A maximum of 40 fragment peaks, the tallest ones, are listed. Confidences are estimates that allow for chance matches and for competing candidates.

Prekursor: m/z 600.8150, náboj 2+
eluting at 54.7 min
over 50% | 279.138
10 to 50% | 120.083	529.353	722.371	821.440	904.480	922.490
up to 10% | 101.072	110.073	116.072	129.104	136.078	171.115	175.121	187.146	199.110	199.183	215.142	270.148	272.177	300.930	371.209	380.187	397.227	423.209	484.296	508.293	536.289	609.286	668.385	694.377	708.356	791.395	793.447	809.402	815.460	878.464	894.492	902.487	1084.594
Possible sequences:
- IGLDHWVTPY: firm
Mods: none
Precursor error: +14.9 ppm
Explained intensity: 62%
Cleavages seen: 5 of 9
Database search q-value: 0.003
Observed mass: 1199.615 Da
Peptide ends: one end was not made by the enzyme
Residues whose order the peaks leave open: I1-G2, L3-H5, P9-Y10
Peak assignments:
110.073	imm(H)
136.078	imm(Y)
171.115	b2
199.110	internal-TP
279.138	y2
380.187	y3
508.293	a5
536.289	b5
694.377	a6
722.371	b6
793.447	a7
821.440	b7
894.492	a8
904.480	b8-H2O
922.490	b8

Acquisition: The sample: material: bacterial cells; medium: meat simulation medium; time: exponential growth phase. For digestion, trypsin was used. Spectra were recorded on Q Exactive HF-X using HCD fragmentation.